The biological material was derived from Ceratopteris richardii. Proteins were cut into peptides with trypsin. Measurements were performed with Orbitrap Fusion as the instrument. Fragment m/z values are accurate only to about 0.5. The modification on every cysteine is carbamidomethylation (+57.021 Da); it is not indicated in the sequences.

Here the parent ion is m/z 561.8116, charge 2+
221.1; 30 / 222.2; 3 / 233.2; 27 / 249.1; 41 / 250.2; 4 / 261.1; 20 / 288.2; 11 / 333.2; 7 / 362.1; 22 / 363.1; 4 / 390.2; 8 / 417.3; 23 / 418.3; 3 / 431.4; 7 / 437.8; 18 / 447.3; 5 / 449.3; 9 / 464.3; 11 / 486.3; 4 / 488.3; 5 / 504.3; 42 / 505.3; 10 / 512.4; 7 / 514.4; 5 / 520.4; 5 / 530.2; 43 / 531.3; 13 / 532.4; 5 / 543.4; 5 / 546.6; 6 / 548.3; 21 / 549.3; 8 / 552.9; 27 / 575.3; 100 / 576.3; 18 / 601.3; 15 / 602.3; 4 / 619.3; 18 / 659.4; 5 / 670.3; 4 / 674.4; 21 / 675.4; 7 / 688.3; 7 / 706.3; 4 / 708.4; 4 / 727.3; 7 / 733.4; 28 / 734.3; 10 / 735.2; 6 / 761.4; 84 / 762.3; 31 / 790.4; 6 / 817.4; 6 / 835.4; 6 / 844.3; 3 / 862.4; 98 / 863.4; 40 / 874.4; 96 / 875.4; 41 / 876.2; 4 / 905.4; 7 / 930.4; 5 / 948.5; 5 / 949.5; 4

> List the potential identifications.
TFISVASELR
P(correct): 99%

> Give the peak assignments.
575.3 → y5
874.4 → y8
761.4 → y7
530.2 → b5-H2O
504.3 → y4
875.4 → y8 isotope
249.1 → b2
762.3 → y7 isotope
221.1 → a2
552.9 → p-H2O++
417.3 → y3
362.1 → b3
674.4 → y6
548.3 → b5
619.3 → b6
576.3 → y5 isotope
437.8 → y8++
601.3 → b6-H2O
531.3 → b5-H2O isotope
288.2 → y2
505.3 → y4 isotope
449.3 → b4
549.3 → b5 isotope
675.4 → y6 isotope
688.3 → b7-H2O
817.4 → b8-H2O
835.4 → b8
948.5 → b9
930.4 → b9-H2O
602.3 → b6-H2O isotope
363.1 → b3 isotope
486.3 → y4-H2O
706.3 → b7
418.3 → y3 isotope